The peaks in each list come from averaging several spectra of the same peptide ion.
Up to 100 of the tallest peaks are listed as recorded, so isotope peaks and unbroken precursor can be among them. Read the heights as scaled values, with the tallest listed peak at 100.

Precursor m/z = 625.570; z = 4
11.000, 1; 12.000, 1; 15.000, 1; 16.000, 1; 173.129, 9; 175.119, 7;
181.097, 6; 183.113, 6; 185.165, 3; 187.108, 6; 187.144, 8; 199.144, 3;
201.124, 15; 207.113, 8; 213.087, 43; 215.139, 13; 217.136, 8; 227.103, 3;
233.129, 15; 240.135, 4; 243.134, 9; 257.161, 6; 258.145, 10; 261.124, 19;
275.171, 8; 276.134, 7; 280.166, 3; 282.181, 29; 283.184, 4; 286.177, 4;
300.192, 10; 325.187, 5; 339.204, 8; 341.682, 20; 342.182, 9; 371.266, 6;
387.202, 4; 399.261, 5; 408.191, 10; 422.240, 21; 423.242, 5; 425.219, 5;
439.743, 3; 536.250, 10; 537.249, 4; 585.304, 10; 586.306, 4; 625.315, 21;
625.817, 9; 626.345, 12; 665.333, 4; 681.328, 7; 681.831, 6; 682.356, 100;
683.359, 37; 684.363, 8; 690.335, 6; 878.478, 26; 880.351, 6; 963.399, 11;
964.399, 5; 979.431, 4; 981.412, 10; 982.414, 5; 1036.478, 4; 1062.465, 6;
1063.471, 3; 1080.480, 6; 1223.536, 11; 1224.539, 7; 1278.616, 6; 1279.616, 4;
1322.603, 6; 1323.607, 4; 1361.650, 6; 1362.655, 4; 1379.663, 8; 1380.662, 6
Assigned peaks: 275.171 -> y2 +QK, 422.240 -> y3 +F, 585.304 -> y4 +Y, 682.356 -> y5 +P, 341.682 -> y5++, 878.478 -> y7 +PV, 439.743 -> y7++, 201.124 -> b2 +IS, 300.192 -> b3 +V, 399.261 -> b4 +V, 1278.616 -> b11, 1379.663 -> b12 +T, 690.335 -> b12++, 257.161 -> y2-H2O, 258.145 -> y2-NH3, 665.333 -> y5-NH3, 183.113 -> b2-H2O, 282.181 -> b3-H2O, 1361.650 -> b12-H2O, 681.328 -> b12-H2O++, 173.129 -> a2, 371.266 -> a4, 187.108 -> SV internal, 187.144 -> TL-CO internal, 199.144 -> VV internal, 215.139 -> TL internal, 227.103 -> EP internal, 233.129 -> PY-CO internal, 243.134 -> LE internal, 261.124 -> PY internal, 276.134 -> FQ internal, 286.177 -> SVV internal, 387.202 -> VVGM internal, 408.191 -> PYF internal, 536.250 -> PYFQ internal, 283.184 -> b3-H2O 13C, 342.182 -> y5++ 13C, 423.242 -> y3 13C, 537.249 -> PYFQ internal 13C, 586.306 -> y4 13C, 681.831 -> b12-H2O++ 13C, 683.359 -> y5 13C, 684.363 -> y5 13C2, 1279.616 -> b11 13C, 1362.655 -> b12-H2O 13C, 1380.662 -> b12 13C
Proposed peptides: {"ISVVGMYRNEETLEPVPYFQK": "confident, 99%"}
Mods: none
Bonds covered: 10 of 20
Protein: Uracil phosphoribosyltransferase (upp, P0A8F0)
Residues: 96-116
Stretches of unproven order: I1-S2, G5-E11, L13-E14, P15-V16, Q20-K21

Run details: The biological source of the sample is Escherichia coli. For these spectra the fragmentation method was HCD.